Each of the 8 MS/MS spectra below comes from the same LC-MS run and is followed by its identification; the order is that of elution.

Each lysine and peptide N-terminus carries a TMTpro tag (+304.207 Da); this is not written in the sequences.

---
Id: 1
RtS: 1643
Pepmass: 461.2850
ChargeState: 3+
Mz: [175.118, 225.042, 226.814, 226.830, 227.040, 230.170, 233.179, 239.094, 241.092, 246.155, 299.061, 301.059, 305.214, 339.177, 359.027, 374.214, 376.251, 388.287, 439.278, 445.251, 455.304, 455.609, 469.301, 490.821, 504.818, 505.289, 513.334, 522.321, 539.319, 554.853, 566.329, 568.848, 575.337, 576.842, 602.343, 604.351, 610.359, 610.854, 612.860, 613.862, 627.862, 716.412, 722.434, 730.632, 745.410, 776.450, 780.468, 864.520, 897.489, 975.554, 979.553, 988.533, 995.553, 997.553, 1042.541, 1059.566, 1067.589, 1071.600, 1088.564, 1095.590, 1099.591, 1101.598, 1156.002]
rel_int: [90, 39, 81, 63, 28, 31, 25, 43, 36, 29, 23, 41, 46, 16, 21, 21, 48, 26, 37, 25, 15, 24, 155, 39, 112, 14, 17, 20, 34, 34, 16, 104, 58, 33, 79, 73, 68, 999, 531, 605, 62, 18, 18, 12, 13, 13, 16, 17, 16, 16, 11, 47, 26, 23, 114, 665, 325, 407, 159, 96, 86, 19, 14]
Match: AEKAQAR, 90%
Elemental formula: C47[13C]14H106N14[15N]4O17
Matched intensity: 12%
Protein match: Large ribosomal subunit protein bL21 (rplU, Q6MGS3)
Protein positions: 123-129
Measured neutral mass: 1380.833 Da
Assigned peaks:
175.118 y1
246.155 y2
374.214 y3
445.251 y4
439.278 y5++
376.251 b1
505.289 b2
469.301 b3++
504.818 b4++
568.848 b5++
455.609 precursor-NH3+++
305.214 intact tag

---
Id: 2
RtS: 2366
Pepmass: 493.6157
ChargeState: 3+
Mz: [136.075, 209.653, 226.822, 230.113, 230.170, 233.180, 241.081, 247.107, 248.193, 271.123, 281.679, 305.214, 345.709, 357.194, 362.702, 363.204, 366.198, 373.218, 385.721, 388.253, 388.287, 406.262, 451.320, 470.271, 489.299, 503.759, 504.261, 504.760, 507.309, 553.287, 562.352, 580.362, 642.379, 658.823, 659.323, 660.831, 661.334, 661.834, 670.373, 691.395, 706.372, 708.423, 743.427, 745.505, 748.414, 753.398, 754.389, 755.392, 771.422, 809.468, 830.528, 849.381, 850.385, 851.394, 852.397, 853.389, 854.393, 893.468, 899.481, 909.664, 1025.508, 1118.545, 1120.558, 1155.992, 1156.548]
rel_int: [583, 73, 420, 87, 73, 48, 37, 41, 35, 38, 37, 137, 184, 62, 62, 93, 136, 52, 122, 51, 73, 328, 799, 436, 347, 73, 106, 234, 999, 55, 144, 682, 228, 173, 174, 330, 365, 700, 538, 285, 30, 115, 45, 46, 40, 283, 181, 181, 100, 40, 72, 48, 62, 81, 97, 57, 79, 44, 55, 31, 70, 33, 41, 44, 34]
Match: TTYTQEK, 99%
Elemental formula: C53[13C]14H109N11[15N]4O21
Matched intensity: 51%
Protein match: YdiY protein (ydiY, Q6MRC5)
Protein positions: 52-58
Measured neutral mass: 1477.825 Da
Assigned peaks:
451.320 y1
580.362 y2
708.423 y3
809.468 y4
406.262 b1
507.309 b2
670.373 b3
771.422 b4
899.481 b5
562.352 y2-H2O
281.679 y2-H2O++
691.395 y3-NH3
345.709 y3-H2O++
489.299 b2-H2O
642.379 a3
743.427 a4
230.113 internal TQ
136.075 Y immonium
305.214 intact tag

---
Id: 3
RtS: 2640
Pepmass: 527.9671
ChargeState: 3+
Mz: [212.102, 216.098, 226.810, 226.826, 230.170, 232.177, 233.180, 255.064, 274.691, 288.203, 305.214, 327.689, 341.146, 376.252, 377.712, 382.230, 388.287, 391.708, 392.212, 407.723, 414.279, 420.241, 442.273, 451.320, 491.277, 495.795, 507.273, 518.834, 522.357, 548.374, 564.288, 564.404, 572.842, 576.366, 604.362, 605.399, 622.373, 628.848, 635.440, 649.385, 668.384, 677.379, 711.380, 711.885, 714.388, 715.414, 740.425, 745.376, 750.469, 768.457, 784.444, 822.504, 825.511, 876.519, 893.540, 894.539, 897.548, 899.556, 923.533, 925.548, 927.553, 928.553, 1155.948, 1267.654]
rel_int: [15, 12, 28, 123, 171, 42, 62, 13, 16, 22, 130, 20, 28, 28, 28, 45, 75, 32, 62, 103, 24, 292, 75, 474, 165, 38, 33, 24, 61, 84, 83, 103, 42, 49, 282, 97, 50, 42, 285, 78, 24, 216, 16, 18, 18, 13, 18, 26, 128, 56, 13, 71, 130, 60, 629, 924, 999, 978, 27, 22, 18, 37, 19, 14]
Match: SDGIHYGPK, 90%
Elemental formula: C59[13C]14H114N14[15N]4O20
Matched intensity: 16%
Protein match: Cell morphology protein (Bd2392, Q6MKJ6)
Protein positions: 196-204
Measured neutral mass: 1580.879 Da
Assigned peaks:
451.320 y1
548.374 y2
274.691 y2++
605.399 y3
768.457 y4
507.273 b2
677.379 b4
407.723 b5++
649.385 a4
305.214 intact tag

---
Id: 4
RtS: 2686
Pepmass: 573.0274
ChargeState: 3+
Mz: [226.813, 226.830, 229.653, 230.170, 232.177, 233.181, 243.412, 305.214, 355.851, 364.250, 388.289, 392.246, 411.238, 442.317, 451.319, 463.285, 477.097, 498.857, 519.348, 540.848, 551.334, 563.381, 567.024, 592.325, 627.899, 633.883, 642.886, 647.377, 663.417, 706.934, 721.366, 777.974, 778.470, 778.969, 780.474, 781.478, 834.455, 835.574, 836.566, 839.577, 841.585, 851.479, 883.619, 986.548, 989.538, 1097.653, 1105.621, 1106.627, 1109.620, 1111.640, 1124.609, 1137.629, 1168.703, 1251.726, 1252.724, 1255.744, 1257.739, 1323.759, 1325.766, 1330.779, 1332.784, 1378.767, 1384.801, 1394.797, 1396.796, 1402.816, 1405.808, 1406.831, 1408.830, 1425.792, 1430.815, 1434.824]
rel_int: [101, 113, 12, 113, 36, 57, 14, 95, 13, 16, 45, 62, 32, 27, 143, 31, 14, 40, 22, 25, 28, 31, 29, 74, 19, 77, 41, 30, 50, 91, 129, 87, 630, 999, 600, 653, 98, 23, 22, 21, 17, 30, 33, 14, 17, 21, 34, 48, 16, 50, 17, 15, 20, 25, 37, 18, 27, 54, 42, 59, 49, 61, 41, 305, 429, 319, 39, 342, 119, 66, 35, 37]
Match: SAEELKK, 85%; else SAEEIKK, 5%
The sequence fits with Ile and with Leu.
Elemental formula: C58[13C]21H136N12[15N]6O22
Matched intensity: 13%
Measured neutral mass: 1716.060 Da
Assigned peaks, taking the likeliest candidate:
451.319 y1
883.619 y2
442.317 y2++
498.857 y3++
563.381 y4++
627.899 y5++
663.417 y6++
392.246 b1
463.285 b2
592.325 b3
721.366 b4
834.455 b5
633.883 b6++
364.250 a1
567.024 precursor-H2O+++
305.214 intact tag

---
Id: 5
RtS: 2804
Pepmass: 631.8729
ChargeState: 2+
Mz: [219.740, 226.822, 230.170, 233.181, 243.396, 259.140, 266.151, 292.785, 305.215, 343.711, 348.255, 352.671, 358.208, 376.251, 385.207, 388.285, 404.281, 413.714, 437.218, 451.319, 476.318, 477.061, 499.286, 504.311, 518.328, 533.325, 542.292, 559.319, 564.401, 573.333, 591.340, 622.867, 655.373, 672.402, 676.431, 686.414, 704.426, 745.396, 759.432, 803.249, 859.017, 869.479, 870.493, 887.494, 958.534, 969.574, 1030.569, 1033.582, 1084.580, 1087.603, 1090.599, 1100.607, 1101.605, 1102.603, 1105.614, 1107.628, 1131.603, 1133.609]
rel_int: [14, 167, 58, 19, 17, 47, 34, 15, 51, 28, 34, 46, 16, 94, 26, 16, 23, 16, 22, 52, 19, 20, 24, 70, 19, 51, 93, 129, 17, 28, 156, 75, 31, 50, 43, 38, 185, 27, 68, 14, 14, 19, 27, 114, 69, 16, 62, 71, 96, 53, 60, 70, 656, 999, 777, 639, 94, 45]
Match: AQSLPSVTR, 99%
Elemental formula: C48[13C]7H96N14[15N]2O17
Matched intensity: 24%
Protein match: Putative exonuclease (Bd3140, Q6MIL5)
Protein positions: 316-324
Measured neutral mass: 1261.731 Da
Assigned peaks:
559.319 y5
672.402 y6
759.432 y7
887.494 y8
376.251 b1
504.311 b2
591.340 b3
704.426 b4
259.140 y2-NH3
358.208 y3-NH3
542.292 y5-NH3
655.373 y6-NH3
869.479 y8-H2O
573.333 b3-H2O
686.414 b4-H2O
870.493 b6-H2O
969.574 b7-H2O
348.255 a1
476.318 a2
676.431 a4
622.867 precursor-H2O++
385.207 internal SLPS
305.215 intact tag

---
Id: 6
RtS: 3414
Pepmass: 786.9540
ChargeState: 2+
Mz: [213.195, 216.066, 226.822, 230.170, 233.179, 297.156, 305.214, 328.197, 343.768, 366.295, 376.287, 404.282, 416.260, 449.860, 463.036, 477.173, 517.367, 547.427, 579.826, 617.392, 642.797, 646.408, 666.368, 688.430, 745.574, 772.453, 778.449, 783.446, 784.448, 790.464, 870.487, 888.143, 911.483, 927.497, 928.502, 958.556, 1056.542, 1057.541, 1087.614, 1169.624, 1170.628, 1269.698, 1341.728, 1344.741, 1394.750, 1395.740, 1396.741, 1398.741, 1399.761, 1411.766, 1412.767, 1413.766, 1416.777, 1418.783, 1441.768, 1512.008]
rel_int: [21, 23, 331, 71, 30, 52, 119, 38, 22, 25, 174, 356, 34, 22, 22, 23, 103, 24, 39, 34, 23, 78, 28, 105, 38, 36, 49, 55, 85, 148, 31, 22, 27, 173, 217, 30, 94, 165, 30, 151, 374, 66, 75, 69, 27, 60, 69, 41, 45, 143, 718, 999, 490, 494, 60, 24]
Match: VIEGSPAQAAGLR, 99%
Elemental formula: C62[13C]7H118N18[15N]2O21
Matched intensity: 25%
Protein match: Hypothetical zinc metalloprotease (Bd3787, Q6MGY2)
Protein positions: 327-339
Measured neutral mass: 1571.893 Da
Assigned peaks:
416.260 y4
783.446 y8
870.487 y9
927.497 y10
1056.542 y11
1169.624 y12
404.282 b1
517.367 b2
646.408 b3
790.464 b5
958.556 b7
328.197 y3-NH3
772.453 b5-H2O
376.287 a1
778.449 precursor-NH3++
297.156 internal PAQ
305.214 intact tag

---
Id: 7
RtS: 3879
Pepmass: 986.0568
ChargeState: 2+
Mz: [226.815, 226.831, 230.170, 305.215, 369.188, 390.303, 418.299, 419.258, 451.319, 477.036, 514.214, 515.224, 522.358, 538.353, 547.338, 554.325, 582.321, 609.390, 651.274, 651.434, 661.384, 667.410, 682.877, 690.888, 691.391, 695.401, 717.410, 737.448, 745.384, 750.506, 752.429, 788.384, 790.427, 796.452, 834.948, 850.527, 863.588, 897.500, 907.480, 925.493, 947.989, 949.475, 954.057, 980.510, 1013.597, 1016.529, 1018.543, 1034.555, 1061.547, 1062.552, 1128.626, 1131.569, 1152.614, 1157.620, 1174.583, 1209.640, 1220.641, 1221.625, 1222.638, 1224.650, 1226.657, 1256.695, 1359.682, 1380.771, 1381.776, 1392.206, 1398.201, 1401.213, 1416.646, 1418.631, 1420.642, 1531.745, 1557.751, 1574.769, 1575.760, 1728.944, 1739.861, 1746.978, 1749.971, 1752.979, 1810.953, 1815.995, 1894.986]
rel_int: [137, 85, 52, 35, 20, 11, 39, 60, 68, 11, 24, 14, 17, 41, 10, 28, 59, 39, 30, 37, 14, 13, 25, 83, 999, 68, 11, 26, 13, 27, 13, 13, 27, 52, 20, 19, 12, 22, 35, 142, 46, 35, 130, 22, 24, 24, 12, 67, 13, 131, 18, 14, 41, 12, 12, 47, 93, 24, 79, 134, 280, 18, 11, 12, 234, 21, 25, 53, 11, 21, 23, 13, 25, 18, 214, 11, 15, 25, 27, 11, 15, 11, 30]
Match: IENENGM[Oxidation]IVLSK, 90%
Elemental formula: C73[13C]14H149N17[15N]4O27S
Matched intensity: 11%
Protein match: Small ribosomal subunit protein bS1 (rpsA, Q6MP05)
Protein positions: 109-120
Measured neutral mass: 1970.099 Da
Assigned peaks:
451.319 y1
538.353 y2
651.434 y3
750.506 y4
863.588 y5
418.299 b1
547.338 b2
661.384 b3
790.427 b4
1221.625 b8
1157.620 b8-CH4SO
390.303 a1
954.057 precursor-CH4SO++
305.215 intact tag
Likely interfering peptide: NYLTEHPEATDPRDYLQSAK [z=3] - y2 522.358, b2 582.321, y3 609.390, b3 695.401, y4 737.448, b4 796.452, y5 850.527, b5 925.493, y6 1013.597, b6 1062.552, y7 1128.626, b9 1359.682, y9 1381.776, b11 1575.760, y14 1894.986

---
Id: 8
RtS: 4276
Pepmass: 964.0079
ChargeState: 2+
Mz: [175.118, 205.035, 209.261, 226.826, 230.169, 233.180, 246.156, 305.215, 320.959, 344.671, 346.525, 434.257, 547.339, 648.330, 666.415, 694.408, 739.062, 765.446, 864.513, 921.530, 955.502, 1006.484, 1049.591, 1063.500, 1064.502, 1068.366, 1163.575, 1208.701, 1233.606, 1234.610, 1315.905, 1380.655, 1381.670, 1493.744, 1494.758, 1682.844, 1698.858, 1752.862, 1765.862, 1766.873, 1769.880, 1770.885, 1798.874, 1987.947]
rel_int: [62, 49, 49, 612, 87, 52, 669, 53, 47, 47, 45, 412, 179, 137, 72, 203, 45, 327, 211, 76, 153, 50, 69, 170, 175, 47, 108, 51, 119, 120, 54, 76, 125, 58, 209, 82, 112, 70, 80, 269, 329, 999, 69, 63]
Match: ELFAVGQTESSLDAR, 99%
Elemental formula: C77[13C]7H136N20[15N]2O29
Matched intensity: 45%
Protein match: Chromosome partition protein Smc (smc, Q6MNS9)
Protein positions: 390-404
Measured neutral mass: 1926.001 Da
Assigned peaks:
175.118 y1
246.156 y2
648.330 y6
1006.484 y9
1063.500 y10
1233.606 y12
1493.744 y14
434.257 b1
547.339 b2
694.408 b3
765.446 b4
864.513 b5
921.530 b6
1049.591 b7
666.415 a3
305.215 intact tag
1064.502 y10 isotope
1234.610 y12 isotope

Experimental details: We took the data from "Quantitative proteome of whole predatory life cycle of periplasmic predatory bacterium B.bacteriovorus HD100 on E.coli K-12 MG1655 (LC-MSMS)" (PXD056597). Source species: Bdellovibrio bacteriovorus HD100. The sample: strain: HD100 and K-12 MG1655; material: cell pellet; genotype: wild type; medium: Ca/HEPES buffer. Peptides were generated by digestion with trypsin. What were the spectra measured on? Orbitrap Fusion Lumos.